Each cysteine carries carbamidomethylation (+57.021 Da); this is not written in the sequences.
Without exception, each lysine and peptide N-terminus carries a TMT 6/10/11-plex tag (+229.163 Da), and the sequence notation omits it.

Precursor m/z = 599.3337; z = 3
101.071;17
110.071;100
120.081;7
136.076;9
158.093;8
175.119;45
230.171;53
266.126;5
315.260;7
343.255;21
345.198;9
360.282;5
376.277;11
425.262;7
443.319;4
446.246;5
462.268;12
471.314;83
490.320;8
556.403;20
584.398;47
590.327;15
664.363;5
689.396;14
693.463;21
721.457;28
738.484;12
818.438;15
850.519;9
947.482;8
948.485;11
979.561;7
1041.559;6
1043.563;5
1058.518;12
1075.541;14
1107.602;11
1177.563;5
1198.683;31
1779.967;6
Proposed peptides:
  IQIHQEEVQSSLR (99%)
Molecular formula: C74[13C]4H131N22[15N]O25; Precursor mass error: +0.1 ppm; Bond coverage: 10 of 12; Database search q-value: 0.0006; Species: Homo sapiens; Measured neutral mass: 1794.979 Da; Residues the ladder does not order: S10-L12
Ions assigned:
- immonium H, 110.071
- b2, 471.314
- cleaved tag, 230.171
- b3, 584.398
- y1, 175.119
- b4, 721.457
- a4, 693.463
- b1, 343.255
- a3, 556.403
- immonium Q, 101.071
- y7, 818.438
- y5, 590.327
- y6, 689.396
- y9, 1075.541
- y9-17, 1058.518
- y4, 462.268
- b7, 1107.602
- y6^2, 345.198
- y1-17, 158.093
- y8, 947.482
- b5^2, 425.262
- a1, 315.260
- int. HQ, 266.126
- a2, 443.319

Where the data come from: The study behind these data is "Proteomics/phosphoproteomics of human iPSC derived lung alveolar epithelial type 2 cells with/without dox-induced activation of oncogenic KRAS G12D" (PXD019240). Material from Homo sapiens was analysed. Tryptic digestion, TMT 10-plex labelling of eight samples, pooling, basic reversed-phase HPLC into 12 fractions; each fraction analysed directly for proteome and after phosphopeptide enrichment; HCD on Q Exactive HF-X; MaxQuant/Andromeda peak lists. The sample: strain: iPSC line with NKX2-1 GFP and SFTPC tdTomato reporters; material: iPSC-derived alveolar epithelial type 2 cells; genotype: doxycycline-inducible KRAS G12D in AAVS1; extract: whole proteome; tmt mix: doxycycline vs vehicle. Protein cleavage by trypsin. The mass spectrometer was Q Exactive HF-X. Processing: isotope clusters collapsed and converted to charge 1; other peaks left as measured.